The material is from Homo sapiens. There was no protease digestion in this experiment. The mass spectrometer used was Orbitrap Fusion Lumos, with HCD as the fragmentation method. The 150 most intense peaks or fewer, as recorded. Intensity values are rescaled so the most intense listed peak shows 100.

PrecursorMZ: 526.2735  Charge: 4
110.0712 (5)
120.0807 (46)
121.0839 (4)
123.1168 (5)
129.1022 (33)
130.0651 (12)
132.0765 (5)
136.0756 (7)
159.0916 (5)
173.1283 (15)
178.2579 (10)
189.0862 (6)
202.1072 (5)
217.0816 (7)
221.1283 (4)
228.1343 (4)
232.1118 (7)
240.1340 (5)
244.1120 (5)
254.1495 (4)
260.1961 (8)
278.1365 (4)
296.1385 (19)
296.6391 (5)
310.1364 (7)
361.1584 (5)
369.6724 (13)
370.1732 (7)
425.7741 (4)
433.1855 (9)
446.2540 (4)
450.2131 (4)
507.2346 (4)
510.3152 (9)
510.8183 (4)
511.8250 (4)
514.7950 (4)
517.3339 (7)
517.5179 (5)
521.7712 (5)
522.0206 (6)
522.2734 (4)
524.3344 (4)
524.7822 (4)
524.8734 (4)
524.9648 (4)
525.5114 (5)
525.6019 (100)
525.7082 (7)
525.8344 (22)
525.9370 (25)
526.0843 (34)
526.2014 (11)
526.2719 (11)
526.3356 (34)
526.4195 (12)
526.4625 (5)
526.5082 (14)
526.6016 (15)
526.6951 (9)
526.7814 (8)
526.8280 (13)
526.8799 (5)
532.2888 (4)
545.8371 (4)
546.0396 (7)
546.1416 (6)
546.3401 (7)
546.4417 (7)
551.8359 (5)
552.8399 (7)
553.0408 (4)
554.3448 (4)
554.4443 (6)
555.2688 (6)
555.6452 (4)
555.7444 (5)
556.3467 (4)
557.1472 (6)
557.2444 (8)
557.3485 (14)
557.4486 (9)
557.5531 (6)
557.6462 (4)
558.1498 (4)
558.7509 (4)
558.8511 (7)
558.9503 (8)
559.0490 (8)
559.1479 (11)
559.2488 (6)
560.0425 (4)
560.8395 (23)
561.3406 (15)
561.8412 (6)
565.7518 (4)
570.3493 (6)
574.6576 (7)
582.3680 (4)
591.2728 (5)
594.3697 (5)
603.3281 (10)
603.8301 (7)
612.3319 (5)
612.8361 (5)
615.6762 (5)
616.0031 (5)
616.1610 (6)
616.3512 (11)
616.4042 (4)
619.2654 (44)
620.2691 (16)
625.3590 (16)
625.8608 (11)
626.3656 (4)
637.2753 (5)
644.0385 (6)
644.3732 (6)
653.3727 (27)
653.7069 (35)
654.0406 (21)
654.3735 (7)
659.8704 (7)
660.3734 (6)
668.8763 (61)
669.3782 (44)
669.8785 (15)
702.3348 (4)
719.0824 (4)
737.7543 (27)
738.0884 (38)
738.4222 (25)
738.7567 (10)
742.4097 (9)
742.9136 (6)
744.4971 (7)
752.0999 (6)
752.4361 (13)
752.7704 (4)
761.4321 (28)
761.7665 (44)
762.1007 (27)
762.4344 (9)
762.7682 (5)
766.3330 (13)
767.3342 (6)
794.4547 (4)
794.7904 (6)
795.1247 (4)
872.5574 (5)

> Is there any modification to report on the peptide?
Yes. Present: oxidation on M1.

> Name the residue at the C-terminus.
Residue: leucine or isoleucine (L/I).

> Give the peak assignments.
| m/z | ion |
|---|---|
| 260.1961 | y2 +KL |
| 517.3339 | y4 +KE |
| 616.4042 | y5 +V |
| 744.4971 | y6 +K |
| 872.5574 | y7 +Q |
| 510.3152 | y8^2+ +F |
| 560.8395 | y9^2+ +T |
| 625.3590 | y10^2+ +E |
| 668.8763 | y11^2+ +S |
| 446.2540 | y11^3+ |
| 742.4097 | y12^2+ +F |
| 433.1855 | b3 +M(ox)RE |
| 619.2654 | b4 +W |
| 310.1364 | b4^2+ |
| 766.3330 | b5 +F |
| 551.8359 | y9-H2O^2+ |
| 616.3512 | y10-H2O^2+ |
| 659.8704 | y11-H2O^2+ |
| 555.2688 | b4-CH4SO |
| 702.3348 | b5-CH4SO |
| 591.2728 | a4 |
| 521.7712 | prec-H2O^4+ |
| 522.0206 | prec-NH3^4+ |
| 526.2719 | prec^4+ |
| 120.0807 | imm. F |
| 159.0916 | imm. W |
| 121.0839 | imm. F isotope |
| 510.8183 | y8^2+ isotope |
| 522.2734 | prec-NH3^4+ isotope |
| 561.3406 | y9^2+ isotope |
| 561.8412 | y9^2+ 2nd isotope |
| 620.2691 | b4 isotope |
| 625.8608 | y10^2+ isotope |
| 626.3656 | y10^2+ 2nd isotope |
| 660.3734 | y11-H2O^2+ isotope |
| 669.3782 | y11^2+ isotope |
| 669.8785 | y11^2+ 2nd isotope |
| 742.9136 | y12^2+ isotope |
| 767.3342 | b5 isotope |

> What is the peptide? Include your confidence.
1. M(ox)REWFSETFQKVKEKL (99%)

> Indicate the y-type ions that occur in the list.
y2, y4, y5, y6, y7, y8, y9, y10, y11 and y12.

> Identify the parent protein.
Apolipoprotein C-I (APOC1, P02654), residues 64 to 79.

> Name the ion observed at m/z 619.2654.
The ion b4 gives the peak at m/z 619.2654; it corresponds to the first 4 residues (MREW), charge 1+.

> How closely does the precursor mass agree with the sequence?
The m/z should be 526.2739 in theory, so the error is -0.8 ppm.